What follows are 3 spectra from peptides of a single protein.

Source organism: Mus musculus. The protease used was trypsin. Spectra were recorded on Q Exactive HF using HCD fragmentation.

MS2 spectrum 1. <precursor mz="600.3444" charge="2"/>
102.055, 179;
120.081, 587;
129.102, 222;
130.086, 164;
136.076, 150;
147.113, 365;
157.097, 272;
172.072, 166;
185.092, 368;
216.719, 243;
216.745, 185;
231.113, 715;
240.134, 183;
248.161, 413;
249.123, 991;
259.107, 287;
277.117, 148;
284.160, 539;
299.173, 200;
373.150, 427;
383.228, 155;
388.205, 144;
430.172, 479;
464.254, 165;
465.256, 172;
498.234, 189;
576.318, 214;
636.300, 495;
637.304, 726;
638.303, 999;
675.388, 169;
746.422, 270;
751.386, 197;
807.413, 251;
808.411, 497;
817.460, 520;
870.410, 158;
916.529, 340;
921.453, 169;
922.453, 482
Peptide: SPVVAAVGIQMK - 99%
Fragment annotation:
y1	147.113
y5	576.318
y6	675.388
y7	746.422
y8	817.460
y9	916.529
b2	185.092
b3	284.160
b4	383.228
y1-H2O	129.102
y1-NH3	130.086
y3-H2O	388.205
a2	157.097
int. GIQ	299.173

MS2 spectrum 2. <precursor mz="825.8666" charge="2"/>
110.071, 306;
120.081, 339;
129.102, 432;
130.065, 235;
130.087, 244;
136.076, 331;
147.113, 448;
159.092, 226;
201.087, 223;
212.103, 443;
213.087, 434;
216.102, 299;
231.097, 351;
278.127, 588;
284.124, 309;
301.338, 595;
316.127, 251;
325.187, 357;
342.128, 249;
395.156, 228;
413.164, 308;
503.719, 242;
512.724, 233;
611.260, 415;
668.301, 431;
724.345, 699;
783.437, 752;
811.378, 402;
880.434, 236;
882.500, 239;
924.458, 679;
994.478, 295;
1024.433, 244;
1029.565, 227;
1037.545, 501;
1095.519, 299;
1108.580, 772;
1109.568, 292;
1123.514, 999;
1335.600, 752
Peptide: WEPDENGVIAFDCR - 99%
Fragment annotation:
y2	278.127
y5	611.260
y6	724.345
y8	880.434
y9	994.478
y10	1123.514
y12	1335.600
y12²⁺	668.301
b2	316.127
int. EPD	342.128
imm(F)	120.081
imm(W)	159.092

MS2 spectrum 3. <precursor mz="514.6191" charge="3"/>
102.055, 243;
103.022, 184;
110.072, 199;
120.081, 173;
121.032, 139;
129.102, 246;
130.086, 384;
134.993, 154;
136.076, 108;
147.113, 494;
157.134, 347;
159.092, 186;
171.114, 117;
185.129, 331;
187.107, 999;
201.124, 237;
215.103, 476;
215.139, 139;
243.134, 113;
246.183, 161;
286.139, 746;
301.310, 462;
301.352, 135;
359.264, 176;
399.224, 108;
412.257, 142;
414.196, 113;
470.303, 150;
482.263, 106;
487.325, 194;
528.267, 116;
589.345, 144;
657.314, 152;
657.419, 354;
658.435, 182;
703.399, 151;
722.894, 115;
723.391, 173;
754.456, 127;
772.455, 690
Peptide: DVAIEEIDGLQLVK - 99%
Fragment annotation:
y1	147.113
y2	246.183
y3	359.264
y4	487.325
y7	772.455
b2	215.103
b3	286.139
b4	399.224
b5	528.267
b6	657.314
y1-H2O	129.102
y1-NH3	130.086
y4-NH3	470.303
y7-H2O	754.456
a2	187.107
int. AI-CO	157.134
int. VA	171.114
int. AI	185.129
int. IE-CO	215.139
int. IE	243.134
int. GLQL	412.257
int. DGLQ	414.196
imm(E)	102.055

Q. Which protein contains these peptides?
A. Voltage-dependent calcium channel subunit alpha-2/delta-3 (Cacna2d3, Q9Z1L5).

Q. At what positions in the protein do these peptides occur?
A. DVAIEEIDGLQLVK (76-89), WEPDENGVIAFDCR (229-242), SPVVAAVGIQMK (812-823).

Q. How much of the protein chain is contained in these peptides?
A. 40 of 1091 amino acid residues (4%).